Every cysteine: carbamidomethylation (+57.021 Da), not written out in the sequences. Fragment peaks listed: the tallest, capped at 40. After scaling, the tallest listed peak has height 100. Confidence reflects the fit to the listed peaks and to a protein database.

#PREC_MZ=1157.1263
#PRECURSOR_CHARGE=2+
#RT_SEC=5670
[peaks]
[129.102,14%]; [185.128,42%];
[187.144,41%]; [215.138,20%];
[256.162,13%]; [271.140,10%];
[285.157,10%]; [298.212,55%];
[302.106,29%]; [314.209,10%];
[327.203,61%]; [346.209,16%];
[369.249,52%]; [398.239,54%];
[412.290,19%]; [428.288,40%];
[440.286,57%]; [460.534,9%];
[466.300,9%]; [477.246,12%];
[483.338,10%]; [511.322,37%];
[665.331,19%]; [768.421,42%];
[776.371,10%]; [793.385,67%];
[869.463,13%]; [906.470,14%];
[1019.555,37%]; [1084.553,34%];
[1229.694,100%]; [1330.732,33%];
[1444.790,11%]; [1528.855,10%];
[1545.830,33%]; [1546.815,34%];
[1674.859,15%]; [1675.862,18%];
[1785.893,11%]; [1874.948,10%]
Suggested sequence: AILAAAQETNTPILIQTSMGAAK [high]
Chemical formula: C100H173N27O33S
Calculated mass: 2312.2410 Da
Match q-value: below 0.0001
Species: Liquorilactobacillus hordei
Order taken from the database: A1-I2, P12-I13, T17-S18, G20-K23
Explained peaks: {"129.102": "y1-H2O", "185.128": "b2", "271.140": "internal-AAQ", "298.212": "b3", "327.203": "internal-LAAA", "346.209": "y4", "369.249": "b4", "412.290": "a5", "440.286": "b5", "477.246": "y5", "511.322": "b6", "665.331": "y7", "768.421": "b8", "776.371": "y8-NH3", "793.385": "y8", "869.463": "b9", "906.470": "y9", "1019.555": "y10", "1084.553": "b11", "1229.694": "y12", "1330.732": "y13", "1444.790": "y14", "1545.830": "y15", "1674.859": "y16", "1675.862": "y16 M+1", "1785.893": "y17-NH3"}

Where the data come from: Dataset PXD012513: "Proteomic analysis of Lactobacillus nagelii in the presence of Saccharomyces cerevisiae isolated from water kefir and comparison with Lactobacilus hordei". enzyme=trypsin. The spectra come from Q Exactive HF, and fragmentation was by HCD.